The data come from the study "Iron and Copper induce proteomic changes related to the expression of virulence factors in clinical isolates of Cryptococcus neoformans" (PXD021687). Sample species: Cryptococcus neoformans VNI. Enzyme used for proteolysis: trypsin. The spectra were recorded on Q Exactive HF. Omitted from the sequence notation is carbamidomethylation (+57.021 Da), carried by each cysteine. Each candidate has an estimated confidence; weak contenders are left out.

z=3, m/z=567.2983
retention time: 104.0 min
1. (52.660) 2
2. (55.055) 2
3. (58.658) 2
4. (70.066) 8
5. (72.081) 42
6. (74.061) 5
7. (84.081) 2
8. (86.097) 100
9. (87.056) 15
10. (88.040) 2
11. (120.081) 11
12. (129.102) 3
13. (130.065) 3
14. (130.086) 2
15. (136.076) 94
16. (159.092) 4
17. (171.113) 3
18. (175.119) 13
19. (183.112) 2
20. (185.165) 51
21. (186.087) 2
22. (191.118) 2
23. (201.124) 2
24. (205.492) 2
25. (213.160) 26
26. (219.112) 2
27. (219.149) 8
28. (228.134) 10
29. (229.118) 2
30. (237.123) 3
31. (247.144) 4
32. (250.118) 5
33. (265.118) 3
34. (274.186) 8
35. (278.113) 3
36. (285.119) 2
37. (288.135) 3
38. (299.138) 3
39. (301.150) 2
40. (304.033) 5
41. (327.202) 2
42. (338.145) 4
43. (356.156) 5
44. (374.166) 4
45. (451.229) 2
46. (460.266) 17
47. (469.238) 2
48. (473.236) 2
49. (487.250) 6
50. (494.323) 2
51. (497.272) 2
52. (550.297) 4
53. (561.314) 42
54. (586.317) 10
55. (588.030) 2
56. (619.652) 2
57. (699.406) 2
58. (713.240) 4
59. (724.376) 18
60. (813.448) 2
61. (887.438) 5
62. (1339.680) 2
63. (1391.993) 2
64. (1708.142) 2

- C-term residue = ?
  R (arginine).

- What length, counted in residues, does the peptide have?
  A total of 15 residues.

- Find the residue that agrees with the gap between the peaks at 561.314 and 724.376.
  gap=163.062; residue=tyrosine (Y); residue mass=163.063

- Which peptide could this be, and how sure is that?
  {"VLGGSTALNYYTWVR": 0.99}

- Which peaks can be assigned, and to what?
  175.12 y1, 274.19 y2, 460.27 y3, 561.31 y4, 724.38 y5, 887.44 y6, 213.16 b2, 327.20 b4, 586.32 b7, 699.41 b8, 813.45 b9, 497.27 b6-H2O, 185.17 a2, 171.11 int(LG), 228.13 int(LN), 237.12 int(YT-CO), 250.12 int(NY-CO), 265.12 int(YT), 278.11 int(NY), 288.14 int(TW), 72.08 Imm-V, 74.06 Imm-T, 86.10 Imm-L/I, 87.06 Imm-N, 136.08 Imm-Y, 159.09 Imm-W